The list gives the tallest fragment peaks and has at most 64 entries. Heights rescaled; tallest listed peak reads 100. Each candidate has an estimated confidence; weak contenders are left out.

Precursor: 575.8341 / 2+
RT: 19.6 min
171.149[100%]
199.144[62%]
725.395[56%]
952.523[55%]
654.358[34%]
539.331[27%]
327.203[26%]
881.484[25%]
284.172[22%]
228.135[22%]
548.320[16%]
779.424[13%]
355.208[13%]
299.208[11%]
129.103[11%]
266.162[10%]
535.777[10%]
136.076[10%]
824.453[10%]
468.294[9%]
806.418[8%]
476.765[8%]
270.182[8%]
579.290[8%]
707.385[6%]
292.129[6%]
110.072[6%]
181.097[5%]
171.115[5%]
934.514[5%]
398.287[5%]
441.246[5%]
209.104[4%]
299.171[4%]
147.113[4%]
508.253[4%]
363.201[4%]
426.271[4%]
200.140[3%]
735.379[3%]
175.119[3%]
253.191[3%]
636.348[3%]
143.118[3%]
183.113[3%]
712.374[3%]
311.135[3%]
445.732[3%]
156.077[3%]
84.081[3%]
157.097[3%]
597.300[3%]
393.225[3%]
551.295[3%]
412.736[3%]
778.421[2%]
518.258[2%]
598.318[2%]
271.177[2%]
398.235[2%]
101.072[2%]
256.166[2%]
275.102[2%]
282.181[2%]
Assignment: VVAAGVGELHAK
Match probability: 75%
Alternative assignments: VVAGAVGELHAK, 20%
Measured neutral mass: 1149.654 Da
Peak annotations (first sequence): 147.11 = y1, 355.21 = y3, 468.29 = y4, 654.36 = y6, 881.48 = y9, 441.25 = y9++, 952.52 = y10, 476.77 = y10++, 199.14 = b2, 270.18 = b3, 129.10 = y1-H2O, 200.14 = y2-H2O, 636.35 = y6-H2O, 934.51 = y10-H2O, 171.15 = a2, 143.12 = VA-CO internal, 157.10 = GV internal, 171.12 = VA internal, 209.10 = HA internal, 228.14 = AGV internal, 299.17 = VAAG internal, 84.08 = imm. K-NH3, 110.07 = imm. H

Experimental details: Cleaved with trypsin. MS/MS on Q Exactive HF, fragmentation by HCD.